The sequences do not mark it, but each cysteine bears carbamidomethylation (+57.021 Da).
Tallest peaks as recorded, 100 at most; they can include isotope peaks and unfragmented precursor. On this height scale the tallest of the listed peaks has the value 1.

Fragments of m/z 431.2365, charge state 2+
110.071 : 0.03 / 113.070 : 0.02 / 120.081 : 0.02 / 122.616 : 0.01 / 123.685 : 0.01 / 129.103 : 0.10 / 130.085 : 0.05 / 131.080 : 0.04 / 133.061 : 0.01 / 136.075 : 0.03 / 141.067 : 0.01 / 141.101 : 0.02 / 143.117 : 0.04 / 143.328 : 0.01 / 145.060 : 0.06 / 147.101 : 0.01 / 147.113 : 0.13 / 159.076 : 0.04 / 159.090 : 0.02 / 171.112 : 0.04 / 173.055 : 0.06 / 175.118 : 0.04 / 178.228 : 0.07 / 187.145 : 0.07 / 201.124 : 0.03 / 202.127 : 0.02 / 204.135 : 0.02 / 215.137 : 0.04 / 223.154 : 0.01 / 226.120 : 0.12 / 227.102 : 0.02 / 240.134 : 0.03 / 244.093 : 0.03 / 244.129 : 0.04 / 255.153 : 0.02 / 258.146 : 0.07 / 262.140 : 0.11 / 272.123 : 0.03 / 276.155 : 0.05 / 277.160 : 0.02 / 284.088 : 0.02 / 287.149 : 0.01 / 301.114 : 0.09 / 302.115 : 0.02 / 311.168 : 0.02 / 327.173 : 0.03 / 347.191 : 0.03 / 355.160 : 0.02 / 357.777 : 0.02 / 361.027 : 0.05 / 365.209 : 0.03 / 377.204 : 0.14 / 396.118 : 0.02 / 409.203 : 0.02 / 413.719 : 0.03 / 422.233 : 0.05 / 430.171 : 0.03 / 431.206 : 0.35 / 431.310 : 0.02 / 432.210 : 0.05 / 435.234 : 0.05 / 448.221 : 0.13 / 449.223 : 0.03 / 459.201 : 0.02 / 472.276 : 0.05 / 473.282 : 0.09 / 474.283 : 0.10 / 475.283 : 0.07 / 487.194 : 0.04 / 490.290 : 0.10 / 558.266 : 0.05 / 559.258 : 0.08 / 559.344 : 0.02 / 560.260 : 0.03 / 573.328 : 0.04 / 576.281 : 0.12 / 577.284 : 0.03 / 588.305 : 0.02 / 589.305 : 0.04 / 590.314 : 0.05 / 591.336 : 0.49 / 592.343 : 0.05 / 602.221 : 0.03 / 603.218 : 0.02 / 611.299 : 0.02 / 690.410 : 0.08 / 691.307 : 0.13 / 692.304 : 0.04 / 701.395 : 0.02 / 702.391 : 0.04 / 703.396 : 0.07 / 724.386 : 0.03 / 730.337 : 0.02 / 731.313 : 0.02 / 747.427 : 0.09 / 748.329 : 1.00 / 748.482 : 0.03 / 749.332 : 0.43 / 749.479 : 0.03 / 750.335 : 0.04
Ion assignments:
591.34: y5
377.20: y3
147.11: y1
129.10: y1-H2O
490.29: y4
747.43: y7
690.41: y6
258.15: y2-H2O
276.16: y2
472.28: y4-H2O
130.09: y1-NH3
592.34: y5 iso1
422.23: p-H2O(2+)
573.33: y5-H2O
365.21: y7-H2O(2+)
355.16: b4-NH3
277.16: y2 iso1
Match: NGVTLTEK (0.90)
Matched intensity: 24%; From protein: Secretogranin-1 (Chgb, P16014); Location: 553-560; Order taken from the database: none

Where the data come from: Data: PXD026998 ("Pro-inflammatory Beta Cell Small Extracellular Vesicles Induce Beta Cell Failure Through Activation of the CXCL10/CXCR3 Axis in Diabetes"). organism=Mus musculus. Sample conditions: strain: MIN6; material: small extracellular vesicles from beta cells. Proteins were proteolysed with trypsin. Run on Orbitrap Fusion Lumos, fragmented with HCD.